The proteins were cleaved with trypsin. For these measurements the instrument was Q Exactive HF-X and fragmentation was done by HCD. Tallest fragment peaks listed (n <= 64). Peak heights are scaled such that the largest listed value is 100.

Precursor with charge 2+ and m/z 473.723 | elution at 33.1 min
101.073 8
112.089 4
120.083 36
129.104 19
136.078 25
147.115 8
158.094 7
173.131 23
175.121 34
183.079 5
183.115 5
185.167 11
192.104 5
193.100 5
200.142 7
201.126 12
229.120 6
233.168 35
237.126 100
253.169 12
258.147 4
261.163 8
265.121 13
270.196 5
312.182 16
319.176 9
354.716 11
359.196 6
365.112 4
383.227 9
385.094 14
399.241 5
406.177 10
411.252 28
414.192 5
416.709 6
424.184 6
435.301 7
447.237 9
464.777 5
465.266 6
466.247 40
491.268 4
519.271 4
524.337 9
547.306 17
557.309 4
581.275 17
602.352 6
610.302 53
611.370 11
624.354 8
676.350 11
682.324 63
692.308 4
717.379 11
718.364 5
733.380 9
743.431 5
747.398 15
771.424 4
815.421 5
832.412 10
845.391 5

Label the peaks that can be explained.
175.121 = y1, 319.176 = y3, 466.247 = y4, 581.275 = y5, 682.324 = y6, 845.391 = y7, 265.121 = b2, 158.094 = y1-NH3, 414.192 = y7-H2O++, 237.126 = a2, 112.089 = imm. R-NH3, 120.083 = imm. F, 136.078 = imm. Y

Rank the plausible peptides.
TYTDFGSR
ID confidence: 0.99

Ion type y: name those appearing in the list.
y1, y3, y4, y5, y6 and y7.

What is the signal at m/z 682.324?
For m/z 682.324, the assignment is y6: the last 6 residues (TDFGSR), charge 1+.

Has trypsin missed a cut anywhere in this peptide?
None were missed.

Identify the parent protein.
Zinc metalloprotease (rseP, A0AB35G0J0, Leuconostoc gelidum), residues 287 to 294; the same sequence is also encoded elsewhere (other genes: 2).